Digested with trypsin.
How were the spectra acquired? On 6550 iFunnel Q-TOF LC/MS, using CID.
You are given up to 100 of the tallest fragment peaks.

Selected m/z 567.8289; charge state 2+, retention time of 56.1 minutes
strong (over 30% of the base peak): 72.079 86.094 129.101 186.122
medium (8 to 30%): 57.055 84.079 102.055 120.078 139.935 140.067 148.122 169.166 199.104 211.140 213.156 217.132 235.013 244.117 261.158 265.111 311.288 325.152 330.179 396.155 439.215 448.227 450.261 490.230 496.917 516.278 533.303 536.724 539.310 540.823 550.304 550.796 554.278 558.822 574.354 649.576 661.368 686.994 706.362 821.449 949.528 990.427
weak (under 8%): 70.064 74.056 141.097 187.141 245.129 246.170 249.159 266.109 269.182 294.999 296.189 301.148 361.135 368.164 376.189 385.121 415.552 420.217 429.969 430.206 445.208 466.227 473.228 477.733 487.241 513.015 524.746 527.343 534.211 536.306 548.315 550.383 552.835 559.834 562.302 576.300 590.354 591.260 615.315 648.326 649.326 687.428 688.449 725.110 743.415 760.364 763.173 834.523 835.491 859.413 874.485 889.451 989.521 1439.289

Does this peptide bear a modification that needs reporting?
The answer is no.

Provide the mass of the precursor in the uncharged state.
Subtract 1.00728 from the m/z and multiply the result by 2: 1133.643 Da.

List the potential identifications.
GKDFLSIINK
Estimated probability: 99%

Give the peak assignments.
129.10: y1-H2O, 186.12: b2, 86.09: immonium L/I, 84.08: immonium K-NH3, 261.16: y2, 949.53: y8, 539.31: y9²⁺, 574.35: y5, 558.82: p-H2O²⁺, 120.08: immonium F, 448.23: b4, 874.49: b8, 687.43: y6, 743.42: b7-H2O, 834.52: y7, 430.21: b4-H2O, 301.15: b3, 648.33: b6

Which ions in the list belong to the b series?
b2, b3, b4, b6 and b8.

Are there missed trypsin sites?
missed=1; after K2.